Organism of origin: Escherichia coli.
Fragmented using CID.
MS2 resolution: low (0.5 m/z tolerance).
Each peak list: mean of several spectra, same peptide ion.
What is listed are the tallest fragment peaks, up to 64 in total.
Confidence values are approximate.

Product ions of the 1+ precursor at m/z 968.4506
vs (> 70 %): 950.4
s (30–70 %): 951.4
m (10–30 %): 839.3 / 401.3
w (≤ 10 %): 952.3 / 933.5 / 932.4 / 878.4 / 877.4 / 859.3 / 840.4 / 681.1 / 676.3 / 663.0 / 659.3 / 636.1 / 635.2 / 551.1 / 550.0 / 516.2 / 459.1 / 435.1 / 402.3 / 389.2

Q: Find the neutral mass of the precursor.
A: The value is 967.443 Da, the product of (m/z − 1.00728) and 1.

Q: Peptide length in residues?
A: Residue count: 7.

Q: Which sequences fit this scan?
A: EYC[+57.0215]DLLR, high, 99%

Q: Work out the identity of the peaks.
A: 401.3 (y3), 402.3 (y3 M+1), 550.0 (b4-H2O), 839.3 (y6), 840.4 (y6 M+1), 950.4 (precursor-H2O)

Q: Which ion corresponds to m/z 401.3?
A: m/z 401.3: y3, the last 3 residues (LLR), charge 1+.

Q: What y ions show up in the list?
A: y3 and y6.

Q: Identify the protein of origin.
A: GMP synthase [glutamine-hydrolyzing] (guaA, P04079), residues 419 to 425.